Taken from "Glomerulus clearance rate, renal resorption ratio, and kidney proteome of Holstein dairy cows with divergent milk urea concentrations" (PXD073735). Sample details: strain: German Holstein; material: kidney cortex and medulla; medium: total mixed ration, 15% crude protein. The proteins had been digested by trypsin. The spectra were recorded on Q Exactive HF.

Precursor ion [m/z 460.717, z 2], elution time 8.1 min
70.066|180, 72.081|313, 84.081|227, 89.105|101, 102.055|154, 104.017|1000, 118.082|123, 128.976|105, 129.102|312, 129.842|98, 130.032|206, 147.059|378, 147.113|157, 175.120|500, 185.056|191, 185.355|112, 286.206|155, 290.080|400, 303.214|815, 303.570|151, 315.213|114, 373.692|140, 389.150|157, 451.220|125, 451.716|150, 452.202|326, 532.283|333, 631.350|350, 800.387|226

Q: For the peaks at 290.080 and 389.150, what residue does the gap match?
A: Gap of 99.070 observed, consistent with residue mass 99.068 for valine (V).

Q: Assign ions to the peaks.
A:
175.120: y(1)
303.214: y(2)
532.283: y(4)
631.350: y(5)
373.692: y(6) 2+
290.080: b(2)
389.150: b(3)
147.059: a(1)
451.716: precursor-H2O 2+
452.202: precursor-NH3 2+
72.081: V immonium
84.081: K-NH3 immonium

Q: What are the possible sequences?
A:
1. C[Propionamide]DVNDKR	99%